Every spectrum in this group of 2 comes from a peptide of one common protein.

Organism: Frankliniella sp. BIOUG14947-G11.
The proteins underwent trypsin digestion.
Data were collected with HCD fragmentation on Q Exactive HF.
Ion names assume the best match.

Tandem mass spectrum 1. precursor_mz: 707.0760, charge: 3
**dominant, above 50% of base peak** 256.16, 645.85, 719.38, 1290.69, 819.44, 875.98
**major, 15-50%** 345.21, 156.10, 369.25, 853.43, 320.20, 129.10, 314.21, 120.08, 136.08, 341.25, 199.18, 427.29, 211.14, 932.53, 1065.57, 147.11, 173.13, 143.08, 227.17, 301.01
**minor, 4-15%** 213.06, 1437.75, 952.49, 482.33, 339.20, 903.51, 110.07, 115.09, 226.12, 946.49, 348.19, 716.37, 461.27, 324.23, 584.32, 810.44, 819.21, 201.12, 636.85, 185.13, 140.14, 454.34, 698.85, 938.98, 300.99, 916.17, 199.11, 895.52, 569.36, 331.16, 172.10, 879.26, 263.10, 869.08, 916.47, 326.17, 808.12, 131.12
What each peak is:
mz,ion
256.16,b3
645.85,y11 2+
719.38,y12 2+
1290.69,y11
819.44,y13 2+
875.98,y14 2+
345.21,y3
369.25,b4
853.43,y7
320.20,internal-K[Lactyl]F-CO
129.10,y1-H2O
314.21,internal-LK[Lactyl]
120.08,imm. F
341.25,a4
199.18,internal-LL-CO
427.29,internal-LLK[Lactyl]
932.53,y15 2+
1065.57,y9
147.11,y1
143.08,b2
227.17,internal-LL
1437.75,y12
952.49,y8
482.33,b5
339.20,internal-PQL
110.07,imm. H
115.09,a2
226.12,internal-PQ
348.19,internal-K[Lactyl]F
716.37,y6
461.27,internal-LK[Lactyl]F
810.44,y13-H2O 2+
636.85,y11-H2O 2+
185.13,internal-AL
454.34,a5
199.11,internal-PT
Peptide: AALLLK[Lactyl]FPQLVHFSHPTK
Chance of being right: 90%

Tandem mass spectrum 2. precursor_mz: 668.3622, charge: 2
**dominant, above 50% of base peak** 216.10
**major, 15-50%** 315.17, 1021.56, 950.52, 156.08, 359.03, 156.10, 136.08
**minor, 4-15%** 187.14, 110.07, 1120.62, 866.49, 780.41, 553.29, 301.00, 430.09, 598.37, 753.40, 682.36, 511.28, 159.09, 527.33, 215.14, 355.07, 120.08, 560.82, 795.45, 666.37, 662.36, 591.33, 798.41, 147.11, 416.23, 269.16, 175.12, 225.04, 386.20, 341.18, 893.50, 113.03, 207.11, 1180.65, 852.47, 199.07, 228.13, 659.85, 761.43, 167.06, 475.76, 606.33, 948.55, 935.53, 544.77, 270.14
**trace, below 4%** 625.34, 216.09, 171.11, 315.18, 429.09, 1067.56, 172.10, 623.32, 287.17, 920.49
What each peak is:
mz,ion
216.10,b2
315.17,b3
1021.56,y9
950.52,y8
156.08,y1
110.07,imm. H
1120.62,y10
780.41,y6
553.29,y4
511.28,y9 2+
120.08,imm. F
560.82,y10 2+
666.37,y5
416.23,y3
269.16,y2
386.20,b4
893.50,y7
1180.65,b11
199.07,b2-NH3
228.13,internal-LN
659.85,p-NH3 2+
475.76,y8 2+
171.11,internal-VA
1067.56,b10
287.17,a3
920.49,b9
Peptide: TNVAGLNLHFIH
Chance of being right: 99%

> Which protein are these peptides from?
Epoxide hydrolase (LOC113206119, A0A6J1SGX5, Frankliniella occidentalis).

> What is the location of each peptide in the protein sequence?
TNVAGLNLHFIH (123-134), AALLLKFPQLVHFSHPTK (411-428).

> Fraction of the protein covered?
Coverage 7% (30/459 residues).